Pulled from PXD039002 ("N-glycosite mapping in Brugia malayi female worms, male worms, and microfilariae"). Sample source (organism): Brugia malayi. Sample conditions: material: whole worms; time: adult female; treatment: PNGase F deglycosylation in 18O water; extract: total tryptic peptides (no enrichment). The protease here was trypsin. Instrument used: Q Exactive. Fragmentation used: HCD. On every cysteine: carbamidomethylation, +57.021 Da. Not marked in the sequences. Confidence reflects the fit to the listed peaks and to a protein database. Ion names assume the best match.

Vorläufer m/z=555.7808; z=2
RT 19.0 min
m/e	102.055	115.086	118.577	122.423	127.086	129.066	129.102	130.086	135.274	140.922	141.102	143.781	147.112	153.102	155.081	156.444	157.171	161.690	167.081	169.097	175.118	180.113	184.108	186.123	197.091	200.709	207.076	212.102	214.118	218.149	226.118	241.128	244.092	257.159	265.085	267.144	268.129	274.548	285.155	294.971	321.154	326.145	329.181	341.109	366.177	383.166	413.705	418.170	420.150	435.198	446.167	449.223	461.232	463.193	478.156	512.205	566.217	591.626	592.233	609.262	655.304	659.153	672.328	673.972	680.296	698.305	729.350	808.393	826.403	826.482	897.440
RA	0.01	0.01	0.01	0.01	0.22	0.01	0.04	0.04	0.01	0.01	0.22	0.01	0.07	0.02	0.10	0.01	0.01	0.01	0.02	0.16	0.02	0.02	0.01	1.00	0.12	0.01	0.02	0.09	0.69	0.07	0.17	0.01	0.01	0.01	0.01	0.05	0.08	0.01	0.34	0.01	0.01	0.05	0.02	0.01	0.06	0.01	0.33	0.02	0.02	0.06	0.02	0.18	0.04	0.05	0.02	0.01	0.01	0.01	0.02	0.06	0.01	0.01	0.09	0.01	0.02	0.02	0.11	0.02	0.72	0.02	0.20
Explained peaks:
102.06 immonium E
127.09 PG-28 internal
129.10 y(1)-18
130.09 y(1)-17
141.10 AP-28 internal
147.11 y(1)
155.08 PG internal
169.10 AP internal
184.11 PN-28 internal
186.12 a(2)
197.09 b(2)-17
212.10 PN internal
214.12 b(2)
218.15 y(2)
226.12 APG internal
244.09 NE internal
257.16 a(3)
267.14 b(3)-18
268.13 b(3)-17
285.16 b(3)
326.15 PNN internal
329.18 y(3)-18
366.18 PGPN internal
383.17 GPNN internal
413.71 y(8)^2+
449.22 y(9)^2+
461.23 y(4)
609.26 PGPNNE internal
655.30 y(6)-17
672.33 y(6)
729.35 y(7)
808.39 y(8)-18
826.40 y(8)
897.44 y(9)
Candidates:
1. NVAPGPNNEAK, probability 99%
Monoisotopic mass: 1109.5465 Da | Error: +0.5 ppm | Source protein: BMA-HSP-110 (bma-hsp-110, A0A0K0IYH1) | Protein positions: 468-478 | Taxon: Brugia malayi | Order taken from the database: N1-V2, P6-N7, N8-E9